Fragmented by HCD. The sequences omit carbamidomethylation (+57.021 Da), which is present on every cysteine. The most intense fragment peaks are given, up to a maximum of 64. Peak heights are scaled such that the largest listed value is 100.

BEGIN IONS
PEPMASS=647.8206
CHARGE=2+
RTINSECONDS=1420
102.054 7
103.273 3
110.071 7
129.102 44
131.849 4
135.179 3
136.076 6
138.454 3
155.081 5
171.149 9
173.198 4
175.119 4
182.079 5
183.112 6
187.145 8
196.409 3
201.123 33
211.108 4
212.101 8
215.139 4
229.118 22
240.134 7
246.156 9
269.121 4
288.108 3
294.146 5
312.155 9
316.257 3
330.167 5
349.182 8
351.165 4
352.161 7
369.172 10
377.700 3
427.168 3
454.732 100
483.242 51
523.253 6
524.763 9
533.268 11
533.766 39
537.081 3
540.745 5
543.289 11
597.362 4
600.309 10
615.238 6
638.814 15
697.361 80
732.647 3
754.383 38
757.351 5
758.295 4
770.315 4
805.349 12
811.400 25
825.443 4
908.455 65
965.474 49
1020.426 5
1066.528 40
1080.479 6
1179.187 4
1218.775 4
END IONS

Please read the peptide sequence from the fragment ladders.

Precursor (2+) at m/z 647.8206: neutral mass 1293.627 Da.

Beginning at water plus a proton (19.018), read the y ions from the C-terminus:
y1 175.119: +156.101 = R
y2 246.156: +71.037 = A
y ion 543.289: +297.133 = unidentified residues
y ion 600.309: +57.020 = G
y ion 697.361: +97.052 = P
y ion 754.383: +57.022 = G
y ion 811.400: +57.017 = G
y ion 908.455: +97.055 = P
y ion 965.474: +57.019 = G
y ion 1066.528: +101.054 = T
Interval from the last y ion to the full peptide (MH+): 228.11 = possibly D + L/I, or E + V, or M + P (order not shown)

Stepping through the b ions from the N-terminus, beginning from a proton (1.007):
b2 229.118: +228.111 = possibly D + L/I, or E + V, or M + P (order not shown)
b3 330.167: +101.049 = T

Result: [228.111]TGPGGPG[297.133]AR, incomplete where a mass is shown.

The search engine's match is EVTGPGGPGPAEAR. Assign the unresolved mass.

EV accounts for the 228.111 gap (calc. 228.111).
PAE accounts for the 297.133 gap (calc. 297.132).
The whole peptide comes to 1293.631 Da, against 1293.627 measured.

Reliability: 99%
Annotation:
m/z 102.05: a1
m/z 155.08: internal GP
m/z 175.12: y1
m/z 201.12: a2
m/z 211.11: b2-H2O
m/z 212.10: internal GPG
m/z 229.12: b2
m/z 246.16: y2
m/z 312.16: b3-H2O
m/z 330.17: b3
m/z 349.18: y7(2+)
m/z 369.17: b4-H2O
m/z 454.73: y10(2+)
m/z 483.24: y11(2+)
m/z 523.25: b6-H2O
m/z 524.76: y12-H2O(2+)
m/z 533.77: y12(2+)
m/z 543.29: y5
m/z 600.31: y6
m/z 638.81: precursor-H2O(2+)
m/z 697.36: y7
m/z 754.38: y8
m/z 811.40: y9
m/z 908.46: y10
m/z 965.47: y11
m/z 1066.53: y12